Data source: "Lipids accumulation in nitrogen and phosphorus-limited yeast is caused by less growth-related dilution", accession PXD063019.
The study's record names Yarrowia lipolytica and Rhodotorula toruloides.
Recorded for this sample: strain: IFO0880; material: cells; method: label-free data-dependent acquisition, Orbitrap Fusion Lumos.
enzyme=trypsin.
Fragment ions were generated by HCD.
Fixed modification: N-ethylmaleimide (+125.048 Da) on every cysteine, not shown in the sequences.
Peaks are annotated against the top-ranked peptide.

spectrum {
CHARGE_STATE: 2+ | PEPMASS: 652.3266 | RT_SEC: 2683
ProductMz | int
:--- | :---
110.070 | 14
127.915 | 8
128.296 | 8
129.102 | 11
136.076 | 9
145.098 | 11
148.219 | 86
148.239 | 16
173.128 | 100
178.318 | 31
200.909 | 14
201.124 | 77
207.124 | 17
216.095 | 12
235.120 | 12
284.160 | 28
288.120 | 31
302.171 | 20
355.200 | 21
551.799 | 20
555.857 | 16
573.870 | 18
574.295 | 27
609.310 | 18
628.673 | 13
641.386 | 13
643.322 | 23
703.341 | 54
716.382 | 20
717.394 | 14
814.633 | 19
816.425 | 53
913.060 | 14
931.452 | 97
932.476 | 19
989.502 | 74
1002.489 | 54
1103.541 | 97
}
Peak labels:
a2: 173.128
y10: 1103.541
y8: 931.452
b2: 201.124
y9: 1002.489
y6: 703.341
y7: 816.425
internal TAD: 288.120
b3-H2O: 284.160
y5: 574.295
parent-H2O++: 643.322
b4-H2O: 355.200
b3: 302.171
Rank 1: SITADIEENGVR 99%
Formula: C53H90N16O22
Calculated mass: 1302.6416 Da
Intensity explained: 57%
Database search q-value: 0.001
Precursor neutral mass: 1302.639 Da
Termini: one end was not made by the enzyme
Residues the ladder does not order: S1-I2, E8-R12